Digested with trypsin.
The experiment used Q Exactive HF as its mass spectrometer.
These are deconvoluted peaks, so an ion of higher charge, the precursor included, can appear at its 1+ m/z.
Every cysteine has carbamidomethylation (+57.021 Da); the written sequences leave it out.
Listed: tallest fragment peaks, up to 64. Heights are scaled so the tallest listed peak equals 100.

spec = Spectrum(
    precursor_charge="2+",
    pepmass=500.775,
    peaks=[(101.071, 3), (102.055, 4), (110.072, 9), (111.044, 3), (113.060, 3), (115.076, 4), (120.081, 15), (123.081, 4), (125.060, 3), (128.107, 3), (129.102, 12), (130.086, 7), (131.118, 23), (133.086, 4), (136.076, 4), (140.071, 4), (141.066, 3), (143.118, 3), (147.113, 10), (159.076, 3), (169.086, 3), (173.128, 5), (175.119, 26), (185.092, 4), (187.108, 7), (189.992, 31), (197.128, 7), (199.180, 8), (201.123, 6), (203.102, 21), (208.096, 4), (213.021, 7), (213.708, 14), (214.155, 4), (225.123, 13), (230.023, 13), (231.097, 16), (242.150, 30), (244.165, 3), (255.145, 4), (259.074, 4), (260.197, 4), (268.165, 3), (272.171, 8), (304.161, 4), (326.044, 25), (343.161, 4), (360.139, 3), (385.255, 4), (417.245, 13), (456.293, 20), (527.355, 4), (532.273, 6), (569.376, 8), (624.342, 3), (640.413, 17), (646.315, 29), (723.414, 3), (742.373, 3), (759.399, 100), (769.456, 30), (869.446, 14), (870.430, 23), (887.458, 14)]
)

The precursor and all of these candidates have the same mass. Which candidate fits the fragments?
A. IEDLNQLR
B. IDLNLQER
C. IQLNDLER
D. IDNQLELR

Option C. Ion types: b and y; matched: 2 for A, 3 for B, 8 for C and 4 for D.

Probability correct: 99%
Interpreted peaks:
175.119  y1
304.161  y2
417.245  y3
532.273  y4
646.315  y5
759.399  y6
887.458  y7
242.150  b2
742.373  y6-NH3
869.446  y7-H2O
870.430  y7-NH3
225.123  b2-NH3
214.155  a2
343.161  internal LND
101.071  Imm-Q
102.055  Imm-E